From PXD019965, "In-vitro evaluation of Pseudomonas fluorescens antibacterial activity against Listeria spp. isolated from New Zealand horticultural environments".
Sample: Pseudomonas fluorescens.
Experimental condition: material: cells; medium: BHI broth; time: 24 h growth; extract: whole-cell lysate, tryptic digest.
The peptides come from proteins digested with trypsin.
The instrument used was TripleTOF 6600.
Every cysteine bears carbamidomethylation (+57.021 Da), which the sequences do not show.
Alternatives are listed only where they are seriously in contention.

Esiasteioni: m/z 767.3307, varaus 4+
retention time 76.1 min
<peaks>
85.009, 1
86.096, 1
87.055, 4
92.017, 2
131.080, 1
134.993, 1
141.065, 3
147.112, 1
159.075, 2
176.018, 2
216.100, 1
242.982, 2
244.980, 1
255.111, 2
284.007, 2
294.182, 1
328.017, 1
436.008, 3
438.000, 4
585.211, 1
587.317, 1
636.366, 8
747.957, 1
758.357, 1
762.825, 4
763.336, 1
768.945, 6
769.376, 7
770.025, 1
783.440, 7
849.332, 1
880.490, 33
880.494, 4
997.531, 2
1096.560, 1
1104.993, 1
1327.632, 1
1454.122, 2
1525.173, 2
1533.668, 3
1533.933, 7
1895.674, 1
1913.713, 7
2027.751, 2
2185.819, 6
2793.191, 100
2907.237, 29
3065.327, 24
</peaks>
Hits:
1) GTNPDNEEEEMERHADDSEPFSALAFK with an M+1 precursor (fairly confident, 90%)
Molecular formula: C128H189N35O51S; Cleavages seen: 9 of 26; Measured neutral mass: 3065.294 Da (M+1 peak)
Assigned peaks: L/I immonium = 86.096, N immonium = 87.055, a2 = 131.080, b2-18 = 141.065, y1 = 147.112, b2 = 159.075, int. TN = 216.100, b3-18 = 255.111, y2 = 294.182, int. PDNEE = 585.211, int. PFSALA = 587.317, y6 = 636.366, p-17^4 = 762.825, y7 = 783.440, y8 = 880.494, y10 = 1096.560, y19^2 = 1104.993, y25^2 = 1454.122, b19 = 2185.819, y24 = 2793.191, y25 = 2907.237